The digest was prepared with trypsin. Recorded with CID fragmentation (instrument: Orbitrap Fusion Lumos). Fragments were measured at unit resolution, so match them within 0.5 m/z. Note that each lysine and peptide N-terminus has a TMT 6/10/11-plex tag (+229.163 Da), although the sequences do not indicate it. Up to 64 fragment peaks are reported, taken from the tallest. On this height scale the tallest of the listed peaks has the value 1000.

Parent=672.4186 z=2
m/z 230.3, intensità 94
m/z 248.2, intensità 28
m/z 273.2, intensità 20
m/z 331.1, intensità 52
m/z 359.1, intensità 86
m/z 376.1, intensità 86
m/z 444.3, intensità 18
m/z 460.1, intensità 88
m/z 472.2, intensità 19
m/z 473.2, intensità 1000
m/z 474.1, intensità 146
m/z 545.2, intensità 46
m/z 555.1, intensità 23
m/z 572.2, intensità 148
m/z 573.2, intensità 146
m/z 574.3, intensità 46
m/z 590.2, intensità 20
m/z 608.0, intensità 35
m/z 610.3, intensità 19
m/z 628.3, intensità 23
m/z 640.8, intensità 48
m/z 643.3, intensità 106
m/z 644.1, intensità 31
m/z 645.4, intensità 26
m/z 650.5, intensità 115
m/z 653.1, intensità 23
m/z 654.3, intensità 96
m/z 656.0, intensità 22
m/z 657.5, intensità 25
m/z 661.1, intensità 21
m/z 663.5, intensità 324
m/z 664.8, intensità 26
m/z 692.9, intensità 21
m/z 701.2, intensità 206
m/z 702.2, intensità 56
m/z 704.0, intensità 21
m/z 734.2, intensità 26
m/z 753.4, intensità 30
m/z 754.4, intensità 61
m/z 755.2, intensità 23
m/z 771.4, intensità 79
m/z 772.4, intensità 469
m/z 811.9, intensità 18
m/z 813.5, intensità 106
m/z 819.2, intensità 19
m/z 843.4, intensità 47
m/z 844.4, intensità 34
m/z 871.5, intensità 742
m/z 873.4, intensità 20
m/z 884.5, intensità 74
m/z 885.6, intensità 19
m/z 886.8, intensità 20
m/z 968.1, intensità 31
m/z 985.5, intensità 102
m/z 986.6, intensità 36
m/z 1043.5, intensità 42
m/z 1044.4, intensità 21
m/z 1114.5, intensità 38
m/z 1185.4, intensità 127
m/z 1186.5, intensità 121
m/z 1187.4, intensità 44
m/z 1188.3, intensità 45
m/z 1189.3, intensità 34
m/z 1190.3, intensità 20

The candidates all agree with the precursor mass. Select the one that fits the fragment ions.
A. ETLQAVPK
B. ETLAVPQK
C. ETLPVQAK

Answer: A (ETLQAVPK).

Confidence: firm
Fragment annotation: [(376.1, "y(1)"), (473.2, "y(2)"), (572.2, "y(3)"), (643.3, "y(4)"), (771.4, "y(5)"), (884.5, "y(6)"), (985.5, "y(7)"), (359.1, "b(1)"), (460.1, "b(2)"), (573.2, "b(3)"), (701.2, "b(4)"), (772.4, "b(5)"), (871.5, "b(6)"), (753.4, "y(5)-H2O"), (331.1, "a(1)"), (545.2, "a(3)"), (843.4, "a(6)"), (663.5, "precursor-H2O²⁺"), (474.1, "y(2) 13C"), (574.3, "b(3) 13C"), (644.1, "y(4) 13C"), (702.2, "b(4) 13C"), (885.6, "y(6) 13C"), (986.6, "y(7) 13C")]